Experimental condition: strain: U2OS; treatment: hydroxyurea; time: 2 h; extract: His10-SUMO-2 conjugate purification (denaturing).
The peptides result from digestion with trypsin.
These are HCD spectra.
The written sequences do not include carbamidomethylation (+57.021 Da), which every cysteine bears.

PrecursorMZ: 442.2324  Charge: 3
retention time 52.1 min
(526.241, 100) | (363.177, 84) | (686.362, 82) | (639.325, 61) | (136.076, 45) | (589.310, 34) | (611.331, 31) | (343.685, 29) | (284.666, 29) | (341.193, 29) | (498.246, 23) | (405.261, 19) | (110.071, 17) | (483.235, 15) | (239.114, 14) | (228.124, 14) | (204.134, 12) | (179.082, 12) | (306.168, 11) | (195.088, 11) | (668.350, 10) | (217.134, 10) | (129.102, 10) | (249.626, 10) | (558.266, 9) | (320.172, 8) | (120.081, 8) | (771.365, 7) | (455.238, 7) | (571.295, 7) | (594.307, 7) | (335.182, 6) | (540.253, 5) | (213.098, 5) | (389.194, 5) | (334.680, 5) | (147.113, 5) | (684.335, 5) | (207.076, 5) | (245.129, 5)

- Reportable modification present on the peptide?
  Affirmative: carbamylation on the N-terminus.

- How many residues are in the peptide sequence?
  10 amino acid residues.

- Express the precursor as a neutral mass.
  1323.675 Da [(m/z − 1.00728) × 3].

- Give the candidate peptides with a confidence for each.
  [+43.0058]-YRYIPFTHGK (0.99)

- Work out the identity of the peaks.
  imm(H) at 110.07; imm(F) at 120.08; y1-H2O+ at 129.10; imm(Y) at 136.08; y1+ at 147.11; a1+ at 179.08; internal HG at 195.09; y2+ at 204.13; b1+ at 207.08; internal PF-CO at 217.13; internal TH at 239.11; internal PF at 245.13; internal RY at 320.17; y6-H2O++ at 334.68; a2+ at 335.18; y3+ at 341.19; y6++ at 343.69; b2+ at 363.18; internal PFTH at 483.24; a3+ at 498.25; b3+ at 526.24; internal PFTHG at 540.25; y5-H2O+ at 571.30; y5+ at 589.31; a4+ at 611.33; b4+ at 639.33; y6-H2O+ at 668.35; y6+ at 686.36